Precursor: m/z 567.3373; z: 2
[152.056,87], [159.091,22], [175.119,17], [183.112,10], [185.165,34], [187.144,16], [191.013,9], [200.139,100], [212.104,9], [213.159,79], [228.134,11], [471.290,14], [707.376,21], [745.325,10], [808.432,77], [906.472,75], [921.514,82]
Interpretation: VLITTNVFAR
Posterior probability: 90%
Modified residues: none
Elemental formula: C52H88N14O14
Theoretical neutral mass: 1132.6604 Da
Mass error: -0.3 ppm
Bond coverage: 4 of 9
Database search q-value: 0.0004
Protein: RNA helicase (ddx-19, Q22308)
Residues: 917-926
Taxon: Caenorhabditis elegans
Precursor neutral mass: 1132.660 Da
Order taken from the database: V1-L2, T5-A9
What each peak is:
[152.056,87] (?), [159.091,22] (?), [175.119,17] (y1), [183.112,10] (?), [185.165,34] (a2), [187.144,16] (?), [191.013,9] (?), [200.139,100] (?), [212.104,9] (?), [213.159,79] (b2), [228.134,11] (?), [471.290,14] (?), [707.376,21] (y6), [745.325,10] (?), [808.432,77] (y7), [906.472,75] (?), [921.514,82] (y8)

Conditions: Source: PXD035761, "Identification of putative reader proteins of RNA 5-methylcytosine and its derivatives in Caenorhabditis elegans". Taxonomy: Caenorhabditis elegans. Sample details: material: whole worm lysate, RNA bait pulldown; time: gravid adult; medium: NGM plates with E. coli HB101. Peptides were generated by digestion with trypsin. Instrument used: Q Exactive. Fragment m/z values are singly charged equivalents where a charge could be assigned, and as recorded otherwise.